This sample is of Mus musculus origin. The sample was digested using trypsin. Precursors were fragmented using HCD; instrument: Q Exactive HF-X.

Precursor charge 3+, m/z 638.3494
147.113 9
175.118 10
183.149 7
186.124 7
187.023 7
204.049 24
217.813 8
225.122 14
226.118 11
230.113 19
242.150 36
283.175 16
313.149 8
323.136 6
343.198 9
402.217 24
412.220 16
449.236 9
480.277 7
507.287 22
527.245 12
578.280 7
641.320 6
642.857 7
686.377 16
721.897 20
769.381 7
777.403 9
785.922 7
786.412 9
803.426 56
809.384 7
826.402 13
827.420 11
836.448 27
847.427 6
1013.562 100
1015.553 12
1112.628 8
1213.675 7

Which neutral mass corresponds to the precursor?
The m/z less the proton mass (1.00728), all multiplied by 3, is 1912.026 Da.

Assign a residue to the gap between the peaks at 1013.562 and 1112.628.
The observed gap, 99.066, agrees with the residue mass of valine (V), 99.068.

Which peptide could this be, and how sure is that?
LQTQASATVPIPKEHHR - 0.99

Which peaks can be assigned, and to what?
175.118 -> y1, 449.236 -> y3, 225.122 -> y3^2+, 578.280 -> y4, 803.426 -> y6, 402.217 -> y6^2+, 1013.562 -> y8, 507.287 -> y8^2+, 1112.628 -> y9, 1213.675 -> y10, 642.857 -> y11^2+, 686.377 -> y12^2+, 721.897 -> y13^2+, 785.922 -> y14^2+, 836.448 -> y15^2+, 242.150 -> b2, 343.198 -> b3, 777.403 -> y14-17^2+, 230.113 -> int QT